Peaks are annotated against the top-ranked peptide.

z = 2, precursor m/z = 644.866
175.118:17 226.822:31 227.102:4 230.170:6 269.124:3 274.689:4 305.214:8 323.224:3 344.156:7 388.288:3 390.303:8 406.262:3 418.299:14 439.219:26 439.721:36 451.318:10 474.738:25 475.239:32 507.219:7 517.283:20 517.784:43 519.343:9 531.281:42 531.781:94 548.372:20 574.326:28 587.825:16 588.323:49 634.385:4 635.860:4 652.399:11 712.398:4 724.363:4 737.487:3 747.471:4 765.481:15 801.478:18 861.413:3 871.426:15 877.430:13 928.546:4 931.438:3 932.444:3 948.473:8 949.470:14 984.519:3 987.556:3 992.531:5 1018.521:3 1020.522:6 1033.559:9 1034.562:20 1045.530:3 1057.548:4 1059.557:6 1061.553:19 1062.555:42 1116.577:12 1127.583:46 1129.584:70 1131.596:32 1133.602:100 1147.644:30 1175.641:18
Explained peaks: 175.118: y1, 871.426: y7, 765.481: b4, 418.299: b1, 652.399: b3, 390.303: a1, 305.214: tag ion, 344.156: y3-NH3, 507.219: y4-NH3, 724.363: y6, 928.546: b5, 635.860: precursor-H2O++, 634.385: b3-H2O, 747.471: b4-H2O, 737.487: a4
Suggested sequence: [TMTpro]-IFSLYGER - probable
PTMs: a TMTpro tag on the N-terminus; Molecular formula: C54[13C]7H94N12[15N]2O16; Calculated mass: 1287.7148 Da; Intensity explained: 11%; Bond coverage: 6 of 7; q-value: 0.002; Precursor neutral mass: 1287.717 Da

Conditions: The digestion used trypsin. Source instrument: Orbitrap Fusion Lumos.